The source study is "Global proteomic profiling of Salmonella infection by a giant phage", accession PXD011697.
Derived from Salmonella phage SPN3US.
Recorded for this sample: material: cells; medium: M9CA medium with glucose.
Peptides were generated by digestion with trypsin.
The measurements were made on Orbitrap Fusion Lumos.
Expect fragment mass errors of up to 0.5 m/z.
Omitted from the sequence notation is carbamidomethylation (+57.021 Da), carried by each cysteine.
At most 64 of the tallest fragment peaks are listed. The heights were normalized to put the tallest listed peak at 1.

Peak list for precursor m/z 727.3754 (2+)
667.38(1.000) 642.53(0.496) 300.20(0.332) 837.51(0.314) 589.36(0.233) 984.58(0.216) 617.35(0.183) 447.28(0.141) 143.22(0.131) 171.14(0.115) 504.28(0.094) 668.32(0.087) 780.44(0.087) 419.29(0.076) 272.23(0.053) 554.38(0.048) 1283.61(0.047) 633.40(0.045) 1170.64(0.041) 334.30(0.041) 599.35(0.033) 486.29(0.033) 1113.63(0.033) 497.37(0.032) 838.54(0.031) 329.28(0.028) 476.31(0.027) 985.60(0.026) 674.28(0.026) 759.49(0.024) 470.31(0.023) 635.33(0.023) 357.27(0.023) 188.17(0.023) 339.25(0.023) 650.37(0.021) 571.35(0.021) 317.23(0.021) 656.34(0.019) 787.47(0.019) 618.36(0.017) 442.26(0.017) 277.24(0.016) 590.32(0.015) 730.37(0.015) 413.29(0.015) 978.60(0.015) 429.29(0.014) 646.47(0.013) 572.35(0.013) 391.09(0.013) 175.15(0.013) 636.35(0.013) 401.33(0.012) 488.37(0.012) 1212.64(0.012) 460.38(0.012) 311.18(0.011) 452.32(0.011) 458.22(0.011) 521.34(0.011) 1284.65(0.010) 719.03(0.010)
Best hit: [Acetyl]-QLCETLEHLIR
Confidence: 0.90
Modified residues: acetylation on the N-terminus; Theoretical neutral mass: 1452.7395 Da; Error: -2.2 ppm; Share of listed intensity explained: 47%; Cleavages seen: 5 of 10; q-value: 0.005; Residues the ladder does not order: C3-T5, E7-I10
Labelled peaks: [(143.22, "a1"), (171.14, "b1"), (175.15, "y1"), (334.30, "y5^2"), (633.40, "y10-H2O^2"), (642.53, "y10^2"), (650.37, "y5-NH3"), (667.38, "y5"), (668.32, "y5 M+1"), (674.28, "b5"), (780.44, "y6"), (1170.64, "y9"), (1283.61, "y10"), (1284.65, "y10 M+1")]